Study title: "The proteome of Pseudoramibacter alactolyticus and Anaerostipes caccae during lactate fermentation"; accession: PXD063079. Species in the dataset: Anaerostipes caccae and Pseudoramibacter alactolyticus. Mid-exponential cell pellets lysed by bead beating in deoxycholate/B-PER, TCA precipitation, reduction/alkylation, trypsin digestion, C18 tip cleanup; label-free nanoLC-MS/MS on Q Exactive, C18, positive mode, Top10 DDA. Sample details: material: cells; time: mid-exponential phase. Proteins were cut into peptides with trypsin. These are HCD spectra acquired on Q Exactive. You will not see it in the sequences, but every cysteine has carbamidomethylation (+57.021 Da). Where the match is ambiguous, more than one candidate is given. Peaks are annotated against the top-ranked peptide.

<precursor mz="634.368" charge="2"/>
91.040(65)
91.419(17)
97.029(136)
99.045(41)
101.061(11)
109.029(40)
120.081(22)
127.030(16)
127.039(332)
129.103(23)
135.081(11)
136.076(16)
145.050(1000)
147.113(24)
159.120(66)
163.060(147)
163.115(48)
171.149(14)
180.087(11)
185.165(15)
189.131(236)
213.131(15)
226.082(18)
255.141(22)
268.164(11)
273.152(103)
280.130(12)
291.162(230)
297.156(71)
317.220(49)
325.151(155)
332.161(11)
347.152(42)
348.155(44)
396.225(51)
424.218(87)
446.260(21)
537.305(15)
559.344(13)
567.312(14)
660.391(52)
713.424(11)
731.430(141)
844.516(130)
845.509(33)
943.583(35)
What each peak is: 129.103 is y(1)-H2O | 147.113 is y(1) | 226.082 is b(2) | 297.156 is a(3) | 317.220 is y(3) | 325.151 is b(3) | 396.225 is a(4) | 424.218 is b(4) | 446.260 is y(4) | 537.305 is b(5) | 559.344 is y(5) | 660.391 is y(6) | 713.424 is y(7)-H2O | 731.430 is y(7) | 844.516 is y(8) | 943.583 is y(9)
ID: (-17.03)-QNVVLATIEGLK
Certainty: firm, 99%
Lower-ranked matches: none
Calculated mass: 1266.7184 Da | Backbone bonds with an ion: 9 of 11 | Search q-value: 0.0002 | Protein: Small ribosomal subunit protein uS5 (rpsE, B0MGV4) | Order not fixed by the main ion series: Q1-N2, G10-L11